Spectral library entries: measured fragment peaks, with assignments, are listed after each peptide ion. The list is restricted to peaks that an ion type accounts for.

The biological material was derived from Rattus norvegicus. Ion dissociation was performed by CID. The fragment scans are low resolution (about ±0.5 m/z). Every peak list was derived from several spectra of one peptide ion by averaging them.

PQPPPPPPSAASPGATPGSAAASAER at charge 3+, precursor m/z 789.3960
{458.90, 197} y10^2, {462.30, 102} y4, {509.40, 55} y11^2, {519.30, 215} b11^2, {533.30, 56} y5, {562.80, 375} b12^2
{602.40, 48} b13-H2O^2, {604.40, 99} y6, {622.00, 999} y14^2, {639.90, 76} b14^2, {665.60, 203} y15^2, {675.40, 315} y7 or b15^2
{717.10, 174} b16-H2O^2, {726.00, 790} b16^2, {770.90, 56} y18-H2O^2, {779.80, 98} y18^2, {899.50, 78} y10-NH3, {916.50, 869} y10
{953.20, 120} b22^2, {996.60, 59} b23^2, {1017.50, 258} y11, {1018.50, 94} y11 iso1, {1037.50, 157} b11, {1038.60, 63} b11 iso1
{1071.30, 256} y24^2, {1088.60, 47} y12, {1124.50, 450} b12, {1125.50, 193} b12 iso1, {1145.50, 57} y13, {1242.60, 368} y14
{1243.60, 151} y14 iso1, {1329.70, 54} y15, {1450.60, 72} b16
Certainty: very strong